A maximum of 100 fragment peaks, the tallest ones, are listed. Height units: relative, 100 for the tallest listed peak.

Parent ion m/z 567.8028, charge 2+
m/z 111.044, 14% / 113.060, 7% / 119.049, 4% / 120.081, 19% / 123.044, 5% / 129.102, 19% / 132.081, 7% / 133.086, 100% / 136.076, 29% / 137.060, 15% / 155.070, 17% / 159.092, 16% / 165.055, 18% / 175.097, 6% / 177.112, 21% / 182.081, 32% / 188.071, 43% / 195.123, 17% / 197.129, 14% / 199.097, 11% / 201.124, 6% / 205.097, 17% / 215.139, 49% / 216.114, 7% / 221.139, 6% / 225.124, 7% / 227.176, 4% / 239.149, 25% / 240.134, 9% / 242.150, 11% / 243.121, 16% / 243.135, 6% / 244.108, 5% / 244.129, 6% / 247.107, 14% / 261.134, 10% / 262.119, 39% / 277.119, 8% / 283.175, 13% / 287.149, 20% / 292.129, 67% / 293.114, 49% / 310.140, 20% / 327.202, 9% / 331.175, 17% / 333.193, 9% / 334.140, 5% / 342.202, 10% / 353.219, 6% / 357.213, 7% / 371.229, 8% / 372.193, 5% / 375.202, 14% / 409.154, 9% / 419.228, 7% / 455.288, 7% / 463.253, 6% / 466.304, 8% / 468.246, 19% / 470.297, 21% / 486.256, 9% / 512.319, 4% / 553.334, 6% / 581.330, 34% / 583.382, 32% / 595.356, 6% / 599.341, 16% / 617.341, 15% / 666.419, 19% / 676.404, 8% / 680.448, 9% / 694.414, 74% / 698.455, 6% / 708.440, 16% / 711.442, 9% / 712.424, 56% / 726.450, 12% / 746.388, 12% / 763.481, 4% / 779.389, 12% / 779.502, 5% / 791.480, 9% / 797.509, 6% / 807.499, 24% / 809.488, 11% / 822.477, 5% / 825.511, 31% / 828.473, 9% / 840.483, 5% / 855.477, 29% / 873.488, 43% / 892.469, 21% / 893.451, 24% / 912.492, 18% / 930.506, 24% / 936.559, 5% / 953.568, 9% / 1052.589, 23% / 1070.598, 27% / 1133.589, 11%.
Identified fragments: 205.097: y1+ | 262.119: y2+ | 409.154: y3+ | 779.389: y6+ | 892.469: y7+ | 243.135: b2+ | 512.319: b4+ | 726.450: b6+ | 873.488: b7+ | 930.506: b8+ | 244.108: y2-H2O+ | 828.473: y7-CH4SO+ | 225.124: b2-H2O+ | 595.356: b5-H2O+ | 708.440: b6-H2O+ | 809.488: b7-CH4SO+ | 855.477: b7-H2O+ | 912.492: b8-H2O+ | 215.139: a2+ | 698.455: a6+ | 159.092: Imm-W
First choice: ELIRTIM[+15.9949]GW
Match confidence: high
Close rivals: none in contention
Mods: oxidation on M7; Chemical formula: C51H83N13O14S; Calculated monoisotopic mass: 1133.5903 Da; Precursor error: +0.6 ppm; Intensity explained: 21%; Taxon: Homo sapiens; Stretches of unproven order: E1-L2, T5-I6
Likely co-fragmented peptide: EIKDILIQY/2 at m/z 567.82, with 182.081: y1+ | 310.140: y2+ | 371.229: b3+ | 486.256: b4+ | 599.341: b5+ | 712.424: b6+ | 825.511: b7+ | 953.568: b8+

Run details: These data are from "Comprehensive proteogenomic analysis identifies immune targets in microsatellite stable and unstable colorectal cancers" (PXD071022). Sample from Homo sapiens. Sample details: material: primary tumor tissue (large intestine); clinical group: colorectal adenocarcinoma; extract: HLA class I peptides (W6/32 immunoprecipitation). Enzyme field: none; sample not digested. For these measurements the instrument was Orbitrap Ascend.